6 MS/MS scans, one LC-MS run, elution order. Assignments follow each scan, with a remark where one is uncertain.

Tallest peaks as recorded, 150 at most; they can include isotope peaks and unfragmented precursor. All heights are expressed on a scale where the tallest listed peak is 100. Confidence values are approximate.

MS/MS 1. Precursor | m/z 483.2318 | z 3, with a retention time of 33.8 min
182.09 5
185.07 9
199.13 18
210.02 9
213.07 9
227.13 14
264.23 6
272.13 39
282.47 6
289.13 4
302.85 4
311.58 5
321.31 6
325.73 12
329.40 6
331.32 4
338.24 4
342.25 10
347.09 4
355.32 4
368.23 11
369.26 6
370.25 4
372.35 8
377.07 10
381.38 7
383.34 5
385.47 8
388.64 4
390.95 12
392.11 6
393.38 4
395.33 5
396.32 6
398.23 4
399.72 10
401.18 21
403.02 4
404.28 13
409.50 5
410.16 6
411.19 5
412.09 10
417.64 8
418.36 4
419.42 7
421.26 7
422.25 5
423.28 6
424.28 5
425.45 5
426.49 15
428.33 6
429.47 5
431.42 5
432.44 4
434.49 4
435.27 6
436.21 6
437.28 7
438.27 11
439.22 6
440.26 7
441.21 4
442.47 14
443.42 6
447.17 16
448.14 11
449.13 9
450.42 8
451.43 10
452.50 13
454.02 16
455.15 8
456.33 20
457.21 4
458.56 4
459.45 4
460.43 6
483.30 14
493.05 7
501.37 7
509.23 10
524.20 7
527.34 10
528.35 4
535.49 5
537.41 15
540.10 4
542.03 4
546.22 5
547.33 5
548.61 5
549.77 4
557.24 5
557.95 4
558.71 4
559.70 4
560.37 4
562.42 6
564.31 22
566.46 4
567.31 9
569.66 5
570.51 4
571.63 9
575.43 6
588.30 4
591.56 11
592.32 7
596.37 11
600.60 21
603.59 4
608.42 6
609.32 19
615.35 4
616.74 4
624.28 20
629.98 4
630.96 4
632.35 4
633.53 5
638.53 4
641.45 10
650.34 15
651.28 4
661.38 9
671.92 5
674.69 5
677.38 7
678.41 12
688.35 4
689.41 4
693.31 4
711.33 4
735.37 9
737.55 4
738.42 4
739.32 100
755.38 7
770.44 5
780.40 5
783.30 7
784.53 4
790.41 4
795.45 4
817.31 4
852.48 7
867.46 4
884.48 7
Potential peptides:
* [Formyl]-VITNANENYEPR: 65%
* VIT[Formyl]NANENYEPR: 25%
Localization is not certain.
Neutral mass: 1446.674 Da
Fragment ions under the best match:
272.13 → y2
342.25 → b3
401.18 → y3
404.28 → y6(2+)
438.27 → b4-H2O
456.33 → b4
457.21 → b4 isotope
509.23 → b5-H2O
527.34 → b5
528.35 → b5 isotope
564.31 → y4
641.45 → b6
678.41 → y5
770.44 → b7
884.48 → b8

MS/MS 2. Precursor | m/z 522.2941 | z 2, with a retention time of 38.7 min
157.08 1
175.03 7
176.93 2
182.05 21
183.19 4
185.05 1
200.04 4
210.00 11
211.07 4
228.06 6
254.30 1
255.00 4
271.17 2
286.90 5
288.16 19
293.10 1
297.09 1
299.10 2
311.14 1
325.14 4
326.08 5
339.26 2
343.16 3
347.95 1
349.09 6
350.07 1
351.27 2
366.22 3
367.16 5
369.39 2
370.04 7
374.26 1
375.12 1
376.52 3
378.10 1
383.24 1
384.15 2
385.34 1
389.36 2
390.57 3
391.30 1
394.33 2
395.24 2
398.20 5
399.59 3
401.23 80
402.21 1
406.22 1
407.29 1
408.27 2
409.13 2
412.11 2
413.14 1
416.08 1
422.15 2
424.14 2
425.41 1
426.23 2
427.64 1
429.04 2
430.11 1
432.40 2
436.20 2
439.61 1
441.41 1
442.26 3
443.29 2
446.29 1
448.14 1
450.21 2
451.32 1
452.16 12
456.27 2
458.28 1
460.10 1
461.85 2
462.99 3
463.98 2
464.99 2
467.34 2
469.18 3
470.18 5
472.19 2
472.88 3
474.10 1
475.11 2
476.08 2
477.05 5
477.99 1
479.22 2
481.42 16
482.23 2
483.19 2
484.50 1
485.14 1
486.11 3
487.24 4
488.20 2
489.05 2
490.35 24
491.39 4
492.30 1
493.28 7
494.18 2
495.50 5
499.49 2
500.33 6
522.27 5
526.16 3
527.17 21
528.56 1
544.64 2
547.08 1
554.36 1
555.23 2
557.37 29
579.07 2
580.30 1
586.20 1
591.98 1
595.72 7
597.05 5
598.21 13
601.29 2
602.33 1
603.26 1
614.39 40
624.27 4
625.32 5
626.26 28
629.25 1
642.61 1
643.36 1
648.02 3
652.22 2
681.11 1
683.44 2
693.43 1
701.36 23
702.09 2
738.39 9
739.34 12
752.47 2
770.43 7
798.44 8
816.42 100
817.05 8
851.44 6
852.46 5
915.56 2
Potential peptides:
* QVS[Formyl]SGGVLLR: 90%
Neutral mass: 1042.574 Da
Fragment ions:
175.03 → y1
200.04 → a2
210.00 → b2-H2O
228.06 → b2
288.16 → y2
325.14 → b3-H2O
326.08 → b3-NH3
343.16 → b3
401.23 → y3
402.21 → y3 isotope
412.11 → b4-H2O
469.18 → b5-H2O
470.18 → b5-NH3
487.24 → b5
500.33 → y4
526.16 → b6-H2O
527.17 → b6-NH3
557.37 → y5
614.39 → y6
625.32 → b7-H2O
626.26 → b7-NH3
683.44 → y7-H2O
701.36 → y7
738.39 → b8-H2O
739.34 → b8-NH3
798.44 → y8-H2O
816.42 → y8
851.44 → b9-H2O
915.56 → y9

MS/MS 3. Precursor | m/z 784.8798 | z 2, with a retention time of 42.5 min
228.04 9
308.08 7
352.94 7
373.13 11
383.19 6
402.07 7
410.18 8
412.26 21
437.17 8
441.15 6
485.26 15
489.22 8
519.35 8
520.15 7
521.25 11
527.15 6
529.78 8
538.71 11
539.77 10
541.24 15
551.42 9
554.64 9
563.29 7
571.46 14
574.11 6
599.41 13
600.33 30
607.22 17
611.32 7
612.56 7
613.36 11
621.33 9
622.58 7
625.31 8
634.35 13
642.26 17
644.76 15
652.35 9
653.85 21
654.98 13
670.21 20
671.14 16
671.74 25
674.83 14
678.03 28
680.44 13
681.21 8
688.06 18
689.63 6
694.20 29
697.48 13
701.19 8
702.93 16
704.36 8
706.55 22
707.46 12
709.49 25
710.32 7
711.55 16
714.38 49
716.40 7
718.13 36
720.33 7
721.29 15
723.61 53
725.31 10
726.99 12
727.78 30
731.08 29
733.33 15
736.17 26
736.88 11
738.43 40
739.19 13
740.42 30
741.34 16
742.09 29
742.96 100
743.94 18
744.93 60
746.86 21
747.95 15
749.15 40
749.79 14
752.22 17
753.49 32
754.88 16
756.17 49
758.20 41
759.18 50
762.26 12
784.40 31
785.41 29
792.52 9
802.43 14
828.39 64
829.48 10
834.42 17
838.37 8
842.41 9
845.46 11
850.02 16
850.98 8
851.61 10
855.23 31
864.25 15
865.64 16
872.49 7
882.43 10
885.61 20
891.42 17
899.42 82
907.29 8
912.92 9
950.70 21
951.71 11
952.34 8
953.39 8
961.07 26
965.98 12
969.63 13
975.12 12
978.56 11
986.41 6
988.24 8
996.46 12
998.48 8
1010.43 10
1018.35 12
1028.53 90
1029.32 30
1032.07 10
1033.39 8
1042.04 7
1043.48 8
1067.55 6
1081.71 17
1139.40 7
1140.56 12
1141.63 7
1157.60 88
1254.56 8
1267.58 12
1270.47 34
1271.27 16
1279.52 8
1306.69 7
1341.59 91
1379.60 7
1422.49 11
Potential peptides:
* VQALEEANNDLE[Dehydrated]NK: 70%
* VQALEEANND[Dehydrated]LENK: 15%
* anything else: 15%
Localization is not certain.
Organism: Homo sapiens | Neutral mass: 1567.745 Da
Fragment ions under the best match:
228.04 → b2
412.26 → b4
485.26 → y4
541.24 → b5
600.33 → y5
652.35 → b6-H2O
670.21 → b6
714.38 → y6
828.39 → y7
829.48 → y7 isotope
838.37 → b8-NH3
882.43 → y8-NH3
899.42 → y8
952.34 → b9-NH3
1010.43 → y9-H2O
1028.53 → y9
1067.55 → b10-NH3
1157.60 → y10
1270.47 → y11
1271.27 → y11 isotope
1341.59 → y12

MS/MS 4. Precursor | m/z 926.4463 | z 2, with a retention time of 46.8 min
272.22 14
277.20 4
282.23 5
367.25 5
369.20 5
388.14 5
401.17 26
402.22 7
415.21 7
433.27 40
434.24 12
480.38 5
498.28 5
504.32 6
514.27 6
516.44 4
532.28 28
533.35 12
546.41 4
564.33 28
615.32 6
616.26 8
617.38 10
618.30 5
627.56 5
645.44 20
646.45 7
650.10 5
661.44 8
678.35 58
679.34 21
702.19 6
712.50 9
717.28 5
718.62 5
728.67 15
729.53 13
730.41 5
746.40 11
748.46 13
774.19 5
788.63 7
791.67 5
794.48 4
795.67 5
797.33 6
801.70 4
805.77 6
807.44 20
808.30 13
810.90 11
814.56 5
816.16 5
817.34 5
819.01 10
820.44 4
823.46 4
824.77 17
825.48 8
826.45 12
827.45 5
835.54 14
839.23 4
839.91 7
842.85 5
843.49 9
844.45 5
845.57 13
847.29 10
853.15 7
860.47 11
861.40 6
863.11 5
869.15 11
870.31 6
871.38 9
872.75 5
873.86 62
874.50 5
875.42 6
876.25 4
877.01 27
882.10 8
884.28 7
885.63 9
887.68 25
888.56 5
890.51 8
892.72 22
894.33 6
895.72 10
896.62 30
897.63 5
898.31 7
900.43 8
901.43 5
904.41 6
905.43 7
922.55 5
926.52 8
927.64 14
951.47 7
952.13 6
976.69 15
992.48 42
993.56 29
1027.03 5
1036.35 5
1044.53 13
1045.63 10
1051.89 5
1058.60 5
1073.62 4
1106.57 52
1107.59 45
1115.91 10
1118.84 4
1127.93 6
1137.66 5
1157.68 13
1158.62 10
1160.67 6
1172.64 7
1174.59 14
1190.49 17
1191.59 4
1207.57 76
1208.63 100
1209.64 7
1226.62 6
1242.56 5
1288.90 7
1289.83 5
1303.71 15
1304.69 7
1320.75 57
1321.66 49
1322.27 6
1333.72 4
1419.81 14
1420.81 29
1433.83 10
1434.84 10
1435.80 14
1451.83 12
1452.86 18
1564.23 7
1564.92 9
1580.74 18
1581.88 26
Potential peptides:
* FEK[Formyl]VITNANENYEPR: 75%
* [Formyl]-FEKVITNANENYEPR: 15%
Localization is not certain.
Neutral mass: 1850.878 Da
Fragment ions under the best match:
272.22 → y2
277.20 → b2
401.17 → y3
402.22 → y3 isotope
415.21 → b3-H2O
433.27 → b3
434.24 → b3 isotope
504.32 → a4
514.27 → b4-H2O
532.28 → b4
533.35 → b4 isotope
564.33 → y4
617.38 → a5
645.44 → b5
646.45 → b5 isotope
678.35 → y5
679.34 → y5 isotope
746.40 → b6
807.44 → y6
808.30 → y6 isotope
843.49 → b7-NH3
844.45 → b7-NH3 isotope
860.47 → b7
861.40 → b7 isotope
904.41 → y7-NH3
992.48 → y8
993.56 → y8 isotope
1106.57 → y9
1107.59 → y9 isotope
1157.68 → b10-NH3
1158.62 → b10-NH3 isotope
1174.59 → b10
1207.57 → y10
1320.75 → y11
1321.66 → y11 isotope
1419.81 → y12
1451.83 → b12
1580.74 → b13

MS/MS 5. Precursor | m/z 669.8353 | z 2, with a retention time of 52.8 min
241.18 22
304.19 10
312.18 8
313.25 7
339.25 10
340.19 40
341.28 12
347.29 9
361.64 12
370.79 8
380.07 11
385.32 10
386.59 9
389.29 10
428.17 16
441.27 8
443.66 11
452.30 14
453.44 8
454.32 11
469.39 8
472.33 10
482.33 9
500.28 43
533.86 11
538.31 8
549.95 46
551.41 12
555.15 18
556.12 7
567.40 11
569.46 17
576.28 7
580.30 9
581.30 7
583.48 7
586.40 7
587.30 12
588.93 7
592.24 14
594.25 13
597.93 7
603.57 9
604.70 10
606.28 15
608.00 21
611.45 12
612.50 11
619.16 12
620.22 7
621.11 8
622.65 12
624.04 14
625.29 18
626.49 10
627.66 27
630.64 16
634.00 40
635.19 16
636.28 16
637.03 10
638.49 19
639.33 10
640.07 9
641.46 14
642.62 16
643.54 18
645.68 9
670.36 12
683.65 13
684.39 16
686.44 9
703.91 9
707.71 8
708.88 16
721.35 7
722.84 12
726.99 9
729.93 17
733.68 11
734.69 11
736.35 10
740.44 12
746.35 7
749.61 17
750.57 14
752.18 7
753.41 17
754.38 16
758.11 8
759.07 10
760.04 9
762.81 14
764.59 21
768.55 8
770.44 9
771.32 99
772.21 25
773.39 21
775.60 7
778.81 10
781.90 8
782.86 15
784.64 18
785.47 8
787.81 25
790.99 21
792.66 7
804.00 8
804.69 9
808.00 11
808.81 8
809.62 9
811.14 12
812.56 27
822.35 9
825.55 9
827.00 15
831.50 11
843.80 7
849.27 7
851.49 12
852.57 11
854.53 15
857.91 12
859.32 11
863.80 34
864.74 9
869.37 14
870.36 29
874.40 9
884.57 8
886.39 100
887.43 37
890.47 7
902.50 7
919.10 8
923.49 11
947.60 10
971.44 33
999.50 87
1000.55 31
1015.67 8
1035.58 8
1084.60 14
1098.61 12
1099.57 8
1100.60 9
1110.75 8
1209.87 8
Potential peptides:
* [Formyl]-VLVLDDTNHER: 85%
* anything else: 15%
Neutral mass: 1337.656 Da
Fragment ions:
241.18 → b2
304.19 → y2
312.18 → a3
340.19 → b3
441.27 → y3
500.28 → y8(2+)
549.95 → y9(2+)
771.32 → y6
772.21 → y6 isotope
869.37 → y7-NH3
886.39 → y7
887.43 → y7 isotope
999.50 → y8
1000.55 → y8 isotope
1035.58 → b9
1098.61 → y9
1099.57 → y9 isotope

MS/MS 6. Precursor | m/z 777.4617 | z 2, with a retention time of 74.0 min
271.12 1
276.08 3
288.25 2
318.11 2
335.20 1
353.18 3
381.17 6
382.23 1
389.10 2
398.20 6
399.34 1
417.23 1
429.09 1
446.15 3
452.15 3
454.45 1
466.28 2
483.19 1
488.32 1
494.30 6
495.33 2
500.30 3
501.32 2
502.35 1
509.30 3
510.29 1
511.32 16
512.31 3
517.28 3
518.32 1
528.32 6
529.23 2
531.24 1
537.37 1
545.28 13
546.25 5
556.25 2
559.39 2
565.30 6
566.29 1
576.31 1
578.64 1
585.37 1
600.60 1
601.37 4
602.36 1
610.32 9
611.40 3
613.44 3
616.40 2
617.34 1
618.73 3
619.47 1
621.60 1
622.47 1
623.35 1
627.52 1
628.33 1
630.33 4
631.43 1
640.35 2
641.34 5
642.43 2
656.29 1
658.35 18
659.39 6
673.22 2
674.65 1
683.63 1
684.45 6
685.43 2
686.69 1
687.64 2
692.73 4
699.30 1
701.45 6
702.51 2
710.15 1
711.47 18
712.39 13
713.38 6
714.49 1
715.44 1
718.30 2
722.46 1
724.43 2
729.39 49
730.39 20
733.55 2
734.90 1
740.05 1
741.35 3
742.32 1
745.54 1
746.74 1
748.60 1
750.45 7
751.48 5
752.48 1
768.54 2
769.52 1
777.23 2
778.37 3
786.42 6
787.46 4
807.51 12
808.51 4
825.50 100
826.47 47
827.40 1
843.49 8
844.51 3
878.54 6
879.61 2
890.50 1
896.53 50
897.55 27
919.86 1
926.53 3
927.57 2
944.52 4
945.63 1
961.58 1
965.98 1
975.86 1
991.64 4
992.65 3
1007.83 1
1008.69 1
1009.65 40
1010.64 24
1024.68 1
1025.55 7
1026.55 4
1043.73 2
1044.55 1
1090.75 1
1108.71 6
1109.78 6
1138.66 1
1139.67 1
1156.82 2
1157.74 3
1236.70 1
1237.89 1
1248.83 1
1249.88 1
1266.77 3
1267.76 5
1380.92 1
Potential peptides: not identified
Neutral mass: 1552.909 Da

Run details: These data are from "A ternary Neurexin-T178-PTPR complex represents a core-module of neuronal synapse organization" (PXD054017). Organisms in this study: Mus musculus and Rattus norvegicus. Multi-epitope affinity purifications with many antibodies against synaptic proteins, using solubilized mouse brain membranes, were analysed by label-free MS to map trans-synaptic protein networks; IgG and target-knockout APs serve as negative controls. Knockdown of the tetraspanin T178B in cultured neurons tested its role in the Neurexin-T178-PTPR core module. Conditions of this sample: material: brain membrane fraction; treatment: control IgG affinity purification; method: Orbitrap Elite, CID top10. Proteolytic enzyme: trypsin. Acquired with CID fragmentation. MS2 resolution: low (0.5 m/z tolerance).